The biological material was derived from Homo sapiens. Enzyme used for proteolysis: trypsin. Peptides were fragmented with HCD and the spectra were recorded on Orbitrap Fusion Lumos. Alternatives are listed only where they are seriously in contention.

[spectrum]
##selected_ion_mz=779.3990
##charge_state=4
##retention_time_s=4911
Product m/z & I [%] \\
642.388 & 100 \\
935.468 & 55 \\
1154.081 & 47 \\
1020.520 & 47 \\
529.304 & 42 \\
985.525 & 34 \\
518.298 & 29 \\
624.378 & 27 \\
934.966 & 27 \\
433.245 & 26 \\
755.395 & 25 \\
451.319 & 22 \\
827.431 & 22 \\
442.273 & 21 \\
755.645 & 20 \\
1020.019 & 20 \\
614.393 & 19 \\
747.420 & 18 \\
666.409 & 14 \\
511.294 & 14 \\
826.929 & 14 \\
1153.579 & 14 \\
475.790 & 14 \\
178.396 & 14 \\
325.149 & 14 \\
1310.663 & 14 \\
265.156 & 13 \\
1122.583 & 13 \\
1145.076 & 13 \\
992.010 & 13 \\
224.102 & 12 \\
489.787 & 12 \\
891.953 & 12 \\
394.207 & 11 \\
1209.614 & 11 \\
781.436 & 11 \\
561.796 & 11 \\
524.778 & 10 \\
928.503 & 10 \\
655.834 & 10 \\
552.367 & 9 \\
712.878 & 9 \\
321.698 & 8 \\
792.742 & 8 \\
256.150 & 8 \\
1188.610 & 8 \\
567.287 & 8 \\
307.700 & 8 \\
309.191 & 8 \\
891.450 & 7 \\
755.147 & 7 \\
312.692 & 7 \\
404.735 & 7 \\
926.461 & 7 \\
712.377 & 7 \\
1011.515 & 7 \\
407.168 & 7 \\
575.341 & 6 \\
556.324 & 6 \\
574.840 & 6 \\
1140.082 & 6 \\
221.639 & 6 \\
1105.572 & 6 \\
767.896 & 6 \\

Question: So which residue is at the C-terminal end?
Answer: The residue is lysine (K).

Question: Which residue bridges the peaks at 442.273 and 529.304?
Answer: The difference is 87.031, which corresponds to serine (S), residue mass 87.032.

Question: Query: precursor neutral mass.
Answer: M = (m/z − 1.00728) × 4 = 3113.567 Da.

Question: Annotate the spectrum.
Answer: b1(2+) 221.64, b2-H2O(2+) 256.15, b2(2+) 265.16, b3-H2O(2+) 312.69, b3(2+) 321.70, b5-H3PO4(2+) 404.74, b6-H3PO4(2+) 433.25, b1 442.27, y1 451.32, b7-H3PO4(2+) 489.79, b2-H2O 511.29, b8-H3PO4(2+) 518.30, b2 529.30, y2 552.37, y7(2+) 561.80, b8(2+) 567.29, b9-H3PO4(2+) 574.84, b9-H3PO4(2+) isotope 575.34, a3 614.39, b3-H2O 624.38, b3 642.39, y9(2+) 655.83, y3 666.41, y10(2+) 712.38, y10(2+) isotope 712.88, y11-NH3(2+) 767.90, y4 781.44, y12(2+) 826.93, y12(2+) isotope 827.43, y13(2+) 891.45, y13(2+) isotope 891.95, y14-NH3(2+) 926.46, y5 928.50, y14(2+) 934.97, y14(2+) isotope 935.47, y6 985.53, y16-NH3(2+) 1011.52, y16(2+) 1020.02, y16(2+) isotope 1020.52, y7 1122.58, y8 1209.61, y9 1310.66

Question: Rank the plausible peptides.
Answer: (+304.21)-HSLPS(+79.97)GLGLSETQITSHGFDNTK(+304.21) (confident, 99%)

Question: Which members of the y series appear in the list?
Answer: y1, y2, y3, y4, y5, y6, y7, y8, y9, y10, y12, y13, y14 and y16.